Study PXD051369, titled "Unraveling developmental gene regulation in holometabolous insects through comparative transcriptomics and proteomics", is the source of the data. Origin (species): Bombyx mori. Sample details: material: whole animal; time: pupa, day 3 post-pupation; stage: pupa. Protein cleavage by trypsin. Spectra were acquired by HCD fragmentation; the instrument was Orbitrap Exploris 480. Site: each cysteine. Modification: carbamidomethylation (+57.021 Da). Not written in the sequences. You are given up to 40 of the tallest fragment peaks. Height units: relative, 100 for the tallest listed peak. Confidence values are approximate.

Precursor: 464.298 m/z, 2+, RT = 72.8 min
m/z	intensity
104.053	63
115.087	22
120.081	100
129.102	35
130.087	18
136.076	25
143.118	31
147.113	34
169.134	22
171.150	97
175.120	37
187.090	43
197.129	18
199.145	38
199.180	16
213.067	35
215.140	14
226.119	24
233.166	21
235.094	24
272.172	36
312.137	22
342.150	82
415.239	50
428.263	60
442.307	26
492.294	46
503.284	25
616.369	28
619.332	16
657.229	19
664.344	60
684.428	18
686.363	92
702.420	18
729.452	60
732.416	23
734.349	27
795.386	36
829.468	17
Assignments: 147.113 y1+; 503.284 y4+; 616.369 y5+; 729.452 y6+; 199.145 b2+; 129.102 y1-H2O+; 130.087 y1-NH3+; 171.150 a2+
Best candidate: VVLIENLK
Match confidence: 0.99
Elemental formula: C43H78N10O12 | Theoretical neutral mass: 926.5801 Da | Share of listed intensity explained: 23% | Bond coverage: 4 of 7 | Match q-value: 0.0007 | Order not fixed by the main ion series: E5-L7